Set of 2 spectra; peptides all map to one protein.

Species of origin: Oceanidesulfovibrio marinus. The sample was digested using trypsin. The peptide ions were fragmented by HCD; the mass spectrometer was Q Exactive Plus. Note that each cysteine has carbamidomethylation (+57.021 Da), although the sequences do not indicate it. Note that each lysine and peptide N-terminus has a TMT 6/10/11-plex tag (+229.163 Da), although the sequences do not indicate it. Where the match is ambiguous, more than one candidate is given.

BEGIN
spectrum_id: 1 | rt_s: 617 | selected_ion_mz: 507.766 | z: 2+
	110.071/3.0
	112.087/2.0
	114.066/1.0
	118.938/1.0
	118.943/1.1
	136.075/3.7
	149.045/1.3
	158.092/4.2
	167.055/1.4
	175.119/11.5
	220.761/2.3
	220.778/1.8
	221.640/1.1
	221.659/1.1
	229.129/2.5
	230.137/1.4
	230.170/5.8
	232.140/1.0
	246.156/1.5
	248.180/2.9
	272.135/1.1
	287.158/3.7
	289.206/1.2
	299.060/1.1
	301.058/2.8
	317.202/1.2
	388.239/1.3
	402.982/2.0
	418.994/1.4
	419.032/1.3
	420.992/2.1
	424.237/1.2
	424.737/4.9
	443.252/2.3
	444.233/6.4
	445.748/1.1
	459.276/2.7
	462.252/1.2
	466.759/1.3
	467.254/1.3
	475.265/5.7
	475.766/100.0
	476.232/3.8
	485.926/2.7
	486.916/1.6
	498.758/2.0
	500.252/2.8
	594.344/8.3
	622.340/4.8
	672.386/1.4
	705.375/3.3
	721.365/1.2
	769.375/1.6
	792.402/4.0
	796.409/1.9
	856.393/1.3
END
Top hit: SAAYM(ox)AR
P(correct): 99%
Assignments: 112.087 [immonium R-NH3], 136.075 [immonium Y], 158.092 [y1-NH3+], 175.119 [y1+], 229.129 [y2-NH3+], 230.170 [intact tag], 246.156 [y2+], 289.206 [a1+], 317.202 [b1+], 388.239 [b2+], 459.276 [b3+], 475.766 [precursor-CH4SO++], 498.758 [precursor-H2O++], 594.344 [a4+], 622.340 [b4+], 705.375 [b5-CH4SO+], 769.375 [b5+]

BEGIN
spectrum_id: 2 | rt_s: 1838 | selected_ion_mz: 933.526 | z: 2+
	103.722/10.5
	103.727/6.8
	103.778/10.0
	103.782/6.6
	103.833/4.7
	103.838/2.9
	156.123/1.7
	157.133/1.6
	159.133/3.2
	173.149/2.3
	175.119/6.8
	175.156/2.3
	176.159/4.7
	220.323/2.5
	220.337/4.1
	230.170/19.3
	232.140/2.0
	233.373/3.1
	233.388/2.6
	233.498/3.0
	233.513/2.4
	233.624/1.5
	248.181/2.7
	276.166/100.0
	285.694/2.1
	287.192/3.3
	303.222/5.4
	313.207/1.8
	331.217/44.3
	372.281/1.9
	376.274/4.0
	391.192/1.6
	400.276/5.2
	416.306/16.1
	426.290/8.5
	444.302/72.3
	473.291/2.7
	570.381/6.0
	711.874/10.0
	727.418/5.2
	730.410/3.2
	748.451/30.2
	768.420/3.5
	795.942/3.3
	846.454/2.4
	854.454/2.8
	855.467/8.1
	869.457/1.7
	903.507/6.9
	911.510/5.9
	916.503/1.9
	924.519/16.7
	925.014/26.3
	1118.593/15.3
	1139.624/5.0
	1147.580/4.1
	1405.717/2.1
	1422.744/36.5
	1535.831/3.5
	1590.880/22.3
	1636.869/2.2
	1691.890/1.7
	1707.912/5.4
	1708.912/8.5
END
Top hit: TIPGEYLDKDTR
P(correct): 99%
Assignments: 175.119 [y1+], 230.170 [intact tag], 276.166 [y2+], 303.222 [a1+], 331.217 [b1+], 391.192 [y3+], 416.306 [a2+], 426.290 [b2-H2O+], 444.302 [b2+], 473.291 [int(DK)], 711.874 [y10++], 727.418 [b5+], 748.451 [y4+], 768.420 [y11++], 795.942 [b10++], 924.519 [precursor-H2O++], 925.014 [precursor-NH3++], 1118.593 [b8+], 1139.624 [y7+], 1405.717 [y10-NH3+], 1422.744 [y10+], 1535.831 [y11+], 1590.880 [b10+]

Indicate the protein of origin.
S-adenosylmethionine synthase (metK, A0A6P1ZJX8).

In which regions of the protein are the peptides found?
TIPGEYLDKDTR (215-226), SAAYMAR (278-284).

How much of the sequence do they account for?
The sequence coverage is 19 of 389 residues, equal to 5%.